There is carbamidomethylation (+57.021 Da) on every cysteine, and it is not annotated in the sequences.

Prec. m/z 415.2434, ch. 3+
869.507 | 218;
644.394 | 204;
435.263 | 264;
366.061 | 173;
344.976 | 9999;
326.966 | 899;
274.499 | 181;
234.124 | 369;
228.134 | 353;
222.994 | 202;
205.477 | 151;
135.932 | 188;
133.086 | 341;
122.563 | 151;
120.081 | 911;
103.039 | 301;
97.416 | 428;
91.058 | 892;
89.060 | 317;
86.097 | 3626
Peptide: LNFPQDIIRK
Probability correct: 60%
Fragment matches: 86.097 L/I immonium; 120.081 F immonium; 228.134 b2; 435.263 y7^2; 869.507 y7

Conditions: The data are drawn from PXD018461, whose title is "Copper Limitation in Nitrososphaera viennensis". Sample source (organism): Nitrososphaera viennensis EN76. The sample: strain: EN76; material: cells; treatment: copper limitation (TETA chelator); time: 13 days; extract: TRIzol protein extract. The peptides come from proteins digested with trypsin. Note that the instrument was Q Exactive Plus. Processing: isotope clusters collapsed and converted to charge 1; other peaks left as measured.